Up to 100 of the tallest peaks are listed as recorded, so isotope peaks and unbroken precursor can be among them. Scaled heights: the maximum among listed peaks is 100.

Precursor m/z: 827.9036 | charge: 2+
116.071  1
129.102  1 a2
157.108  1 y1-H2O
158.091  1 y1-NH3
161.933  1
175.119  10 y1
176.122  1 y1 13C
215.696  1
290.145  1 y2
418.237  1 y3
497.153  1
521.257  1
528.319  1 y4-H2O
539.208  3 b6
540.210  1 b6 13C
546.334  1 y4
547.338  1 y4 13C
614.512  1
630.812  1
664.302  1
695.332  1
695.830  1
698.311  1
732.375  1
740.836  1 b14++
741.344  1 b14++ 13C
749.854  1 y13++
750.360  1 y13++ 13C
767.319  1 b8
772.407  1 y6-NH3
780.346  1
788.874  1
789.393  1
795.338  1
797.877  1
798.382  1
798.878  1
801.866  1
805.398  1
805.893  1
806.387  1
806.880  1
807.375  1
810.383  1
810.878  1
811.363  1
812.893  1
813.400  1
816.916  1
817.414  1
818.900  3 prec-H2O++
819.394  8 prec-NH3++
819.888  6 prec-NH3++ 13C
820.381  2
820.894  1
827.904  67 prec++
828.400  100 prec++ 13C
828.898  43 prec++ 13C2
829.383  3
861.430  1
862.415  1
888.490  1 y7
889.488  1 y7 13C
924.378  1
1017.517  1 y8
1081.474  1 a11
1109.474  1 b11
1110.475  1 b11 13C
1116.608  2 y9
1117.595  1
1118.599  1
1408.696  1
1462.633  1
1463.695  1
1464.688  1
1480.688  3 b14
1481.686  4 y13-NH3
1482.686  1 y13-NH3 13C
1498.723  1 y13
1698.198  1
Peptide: VGGTSDVEVNEKKDR with a sodium ion in place of a proton (+21.982 Da); the site is not settled
How sure: probable
Also possible: none found

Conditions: Species listed for the study: Homo sapiens and Mus musculus. Digested with trypsin. Data were collected on Q Exactive.